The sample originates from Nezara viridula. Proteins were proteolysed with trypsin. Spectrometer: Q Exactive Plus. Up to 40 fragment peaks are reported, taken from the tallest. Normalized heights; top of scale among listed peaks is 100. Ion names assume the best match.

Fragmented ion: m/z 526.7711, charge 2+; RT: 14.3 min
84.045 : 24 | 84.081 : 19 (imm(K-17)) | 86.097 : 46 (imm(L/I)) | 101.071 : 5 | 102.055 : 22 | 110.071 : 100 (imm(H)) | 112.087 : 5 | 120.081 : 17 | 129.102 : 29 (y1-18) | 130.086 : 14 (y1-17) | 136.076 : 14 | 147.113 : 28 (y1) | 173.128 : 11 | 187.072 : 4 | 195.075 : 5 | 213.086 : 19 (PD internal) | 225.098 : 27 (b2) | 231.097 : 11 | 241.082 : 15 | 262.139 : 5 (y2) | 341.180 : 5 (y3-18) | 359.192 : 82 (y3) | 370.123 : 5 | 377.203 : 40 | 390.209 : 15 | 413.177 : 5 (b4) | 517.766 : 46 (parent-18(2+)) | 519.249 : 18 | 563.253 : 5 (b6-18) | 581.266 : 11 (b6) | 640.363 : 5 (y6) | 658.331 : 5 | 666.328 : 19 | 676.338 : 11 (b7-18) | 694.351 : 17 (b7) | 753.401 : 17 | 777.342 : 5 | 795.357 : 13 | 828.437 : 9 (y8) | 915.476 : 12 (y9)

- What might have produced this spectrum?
  HSSTPALPDK (0.99)

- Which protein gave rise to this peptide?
  FHA domain-containing protein (NEZAVI_LOCUS13663, A0A9P0HMF9), residues 1283 to 1292.